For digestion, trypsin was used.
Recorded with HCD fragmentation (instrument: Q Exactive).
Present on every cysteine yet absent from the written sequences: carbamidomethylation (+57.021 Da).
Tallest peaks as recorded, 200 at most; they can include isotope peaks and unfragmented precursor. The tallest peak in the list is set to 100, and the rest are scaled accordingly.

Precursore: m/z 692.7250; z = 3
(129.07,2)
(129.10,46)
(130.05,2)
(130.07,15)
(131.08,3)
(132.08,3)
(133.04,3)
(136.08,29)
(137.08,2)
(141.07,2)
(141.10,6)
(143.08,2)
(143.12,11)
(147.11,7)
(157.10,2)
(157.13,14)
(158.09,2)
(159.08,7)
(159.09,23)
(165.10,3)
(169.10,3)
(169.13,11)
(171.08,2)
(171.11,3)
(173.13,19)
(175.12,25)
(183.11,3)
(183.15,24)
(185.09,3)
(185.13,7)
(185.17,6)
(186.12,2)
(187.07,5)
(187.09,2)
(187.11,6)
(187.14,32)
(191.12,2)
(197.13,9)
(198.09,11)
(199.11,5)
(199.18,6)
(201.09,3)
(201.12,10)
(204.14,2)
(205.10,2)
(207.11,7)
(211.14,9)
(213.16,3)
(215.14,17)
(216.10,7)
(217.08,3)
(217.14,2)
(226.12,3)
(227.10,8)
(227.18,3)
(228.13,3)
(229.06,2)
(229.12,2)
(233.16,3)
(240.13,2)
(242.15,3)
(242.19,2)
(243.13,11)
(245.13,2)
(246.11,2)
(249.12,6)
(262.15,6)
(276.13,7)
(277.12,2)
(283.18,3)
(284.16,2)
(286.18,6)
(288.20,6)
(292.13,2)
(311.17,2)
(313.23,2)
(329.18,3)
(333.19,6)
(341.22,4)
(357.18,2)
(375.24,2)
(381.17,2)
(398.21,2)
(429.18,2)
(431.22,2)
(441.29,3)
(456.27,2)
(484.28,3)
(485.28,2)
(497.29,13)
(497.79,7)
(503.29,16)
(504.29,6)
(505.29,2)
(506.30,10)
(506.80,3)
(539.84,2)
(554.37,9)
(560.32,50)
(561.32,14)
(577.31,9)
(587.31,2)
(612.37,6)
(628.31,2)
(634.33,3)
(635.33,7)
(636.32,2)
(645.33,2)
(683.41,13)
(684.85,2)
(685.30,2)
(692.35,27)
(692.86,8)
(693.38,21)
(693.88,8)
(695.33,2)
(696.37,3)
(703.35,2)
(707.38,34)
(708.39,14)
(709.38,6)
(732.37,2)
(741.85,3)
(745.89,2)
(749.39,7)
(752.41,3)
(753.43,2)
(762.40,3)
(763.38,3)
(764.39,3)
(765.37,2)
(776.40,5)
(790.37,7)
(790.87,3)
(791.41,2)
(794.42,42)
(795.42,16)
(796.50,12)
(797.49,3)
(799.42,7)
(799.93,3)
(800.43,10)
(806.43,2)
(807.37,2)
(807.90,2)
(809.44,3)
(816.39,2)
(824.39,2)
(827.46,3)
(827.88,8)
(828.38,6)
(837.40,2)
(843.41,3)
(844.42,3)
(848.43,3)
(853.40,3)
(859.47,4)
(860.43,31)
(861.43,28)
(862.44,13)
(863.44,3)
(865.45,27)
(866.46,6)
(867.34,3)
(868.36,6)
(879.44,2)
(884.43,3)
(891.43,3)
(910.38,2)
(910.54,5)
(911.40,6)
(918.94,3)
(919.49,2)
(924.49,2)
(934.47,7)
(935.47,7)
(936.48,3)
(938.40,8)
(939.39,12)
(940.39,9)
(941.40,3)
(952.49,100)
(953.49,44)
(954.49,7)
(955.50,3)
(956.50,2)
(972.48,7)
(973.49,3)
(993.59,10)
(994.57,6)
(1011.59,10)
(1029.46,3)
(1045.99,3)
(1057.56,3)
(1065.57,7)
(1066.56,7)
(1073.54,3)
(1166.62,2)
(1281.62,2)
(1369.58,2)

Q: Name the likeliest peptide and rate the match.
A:
* ALKQIEINTISASFGGLASR - 0.99

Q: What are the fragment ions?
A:
* 175.12 = y1+
* 262.15 = y2+
* 333.19 = y3+
* 503.29 = y5+
* 560.32 = y6+
* 707.38 = y7+
* 794.42 = y8+
* 865.45 = y9+
* 952.49 = y10+
* 1065.57 = y11+
* 1166.62 = y12+
* 185.13 = b2+
* 313.23 = b3+
* 441.29 = b4+
* 554.37 = b5+
* 683.41 = b6+
* 910.54 = b8+
* 506.30 = b9++
* 158.09 = y1-NH3+
* 245.13 = y2-NH3+
* 848.43 = y9-NH3+
* 934.47 = y10-H2O+
* 809.44 = y16-H2O++
* 497.29 = b9-H2O++
* 157.13 = a2+
* 131.08 = internal SA-CO
* 141.07 = internal SA-H2O
* 143.12 = internal GL-CO
* 159.08 = internal SA
* 171.11 = internal GL
* 173.13 = internal IS-CO
* 183.11 = internal IS-H2O
* 187.14 = internal TI-CO
* 197.13 = internal TI-H2O
* 198.09 = internal NT-H2O
* 201.12 = internal IS
* 205.10 = internal FG
* 215.14 = internal TI
* 216.10 = internal NT
* 228.13 = internal IN
* 242.15 = internal QI
* 242.19 = internal LK
* 243.13 = internal IE
* 246.11 = internal SAS
* 292.13 = internal SFG
* 311.17 = internal INT-H2O
* 329.18 = internal INT
* 357.18 = internal EIN
* 484.28 = internal QIEI
* 497.79 = b9-H2O++ M+1
* 504.29 = y5+ M+1
* 506.80 = b9++ M+1
* 561.32 = y6+ M+1
* 708.39 = y7+ M+1
* 795.42 = y8+ M+1
* 866.46 = y9+ M+1
* 935.47 = y10-H2O+ M+1
* 936.48 = y10-H2O+ M+2
* 953.49 = y10+ M+1
* 954.49 = y10+ M+2
* 1066.56 = y11+ M+1

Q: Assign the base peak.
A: The peak at m/z 952.49 comes from y10+, that is, the last 10 residues (SASFGGLASR), charge 1+.